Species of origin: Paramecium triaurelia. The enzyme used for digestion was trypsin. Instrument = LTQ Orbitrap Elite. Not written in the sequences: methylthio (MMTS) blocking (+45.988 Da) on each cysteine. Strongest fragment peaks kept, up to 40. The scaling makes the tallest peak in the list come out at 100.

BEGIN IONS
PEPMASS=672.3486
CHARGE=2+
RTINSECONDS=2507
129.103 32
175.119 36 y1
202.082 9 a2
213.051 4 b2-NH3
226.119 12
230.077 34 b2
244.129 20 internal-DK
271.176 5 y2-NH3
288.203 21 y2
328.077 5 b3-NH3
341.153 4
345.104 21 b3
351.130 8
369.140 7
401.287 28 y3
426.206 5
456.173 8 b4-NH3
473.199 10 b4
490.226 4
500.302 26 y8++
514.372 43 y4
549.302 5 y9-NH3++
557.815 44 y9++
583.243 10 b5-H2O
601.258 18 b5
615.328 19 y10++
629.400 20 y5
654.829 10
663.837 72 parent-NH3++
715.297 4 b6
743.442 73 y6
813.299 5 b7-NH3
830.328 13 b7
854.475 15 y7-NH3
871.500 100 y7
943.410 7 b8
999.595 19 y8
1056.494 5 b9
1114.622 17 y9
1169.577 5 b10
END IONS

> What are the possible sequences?
  NDDKQNDILLR	0.99

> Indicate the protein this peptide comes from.
WDHD1/CFT4 second beta-propeller domain-containing protein (POCTA_138.1.T1050114, A0A8S1WYR8, Paramecium octaurelia), residues 684 to 694 (shared; other genes: 1).

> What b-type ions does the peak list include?
b2, b3, b4, b5, b6, b7, b8, b9 and b10.